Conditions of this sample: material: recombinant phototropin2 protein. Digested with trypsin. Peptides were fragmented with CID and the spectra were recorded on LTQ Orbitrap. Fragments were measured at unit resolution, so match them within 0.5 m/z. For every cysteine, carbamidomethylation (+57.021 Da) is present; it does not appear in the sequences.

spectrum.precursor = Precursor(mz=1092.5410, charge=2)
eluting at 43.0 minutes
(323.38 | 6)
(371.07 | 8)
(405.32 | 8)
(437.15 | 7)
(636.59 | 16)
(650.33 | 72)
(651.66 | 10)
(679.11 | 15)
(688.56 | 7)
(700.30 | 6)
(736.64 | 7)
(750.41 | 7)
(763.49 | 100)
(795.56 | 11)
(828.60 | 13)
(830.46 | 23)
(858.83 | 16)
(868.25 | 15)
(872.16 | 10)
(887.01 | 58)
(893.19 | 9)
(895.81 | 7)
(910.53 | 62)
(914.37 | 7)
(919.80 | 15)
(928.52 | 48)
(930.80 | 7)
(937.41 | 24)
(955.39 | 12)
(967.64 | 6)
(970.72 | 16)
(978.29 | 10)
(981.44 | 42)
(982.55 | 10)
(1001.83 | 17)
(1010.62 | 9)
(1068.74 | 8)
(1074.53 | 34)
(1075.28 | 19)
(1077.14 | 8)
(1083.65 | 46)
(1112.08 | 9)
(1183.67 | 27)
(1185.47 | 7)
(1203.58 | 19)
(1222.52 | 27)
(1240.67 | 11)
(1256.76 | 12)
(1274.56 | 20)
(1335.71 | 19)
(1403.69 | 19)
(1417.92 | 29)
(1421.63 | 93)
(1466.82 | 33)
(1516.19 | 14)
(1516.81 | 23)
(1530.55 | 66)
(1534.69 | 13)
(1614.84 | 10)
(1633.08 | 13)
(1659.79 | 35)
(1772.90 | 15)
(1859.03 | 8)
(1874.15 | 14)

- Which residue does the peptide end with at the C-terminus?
  Tyrosine, Y.

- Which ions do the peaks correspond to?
  914.37: y7
1203.58: y10
1274.56: y11
1421.63: y12
1534.69: y13
1859.03: y16
650.33: b6
763.49: b7
910.53: b8
981.44: b9
1183.67: b11
1659.79: b15
1772.90: b16
750.41: y6-17
1185.47: y10-18
1403.69: y12-18
1516.81: y13-18
1083.65: precursor-18^2+
982.55: b9 13C

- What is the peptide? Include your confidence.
  LPDNPIIFASDSFLELTEY 99%

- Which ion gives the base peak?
  m/z 763.49 = b7; the first 7 residues (LPDNPII), charge 1+.

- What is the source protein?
  Phototropin-1 (PHOT1, O48963), residues 484 to 502 (shared; other genes: 5).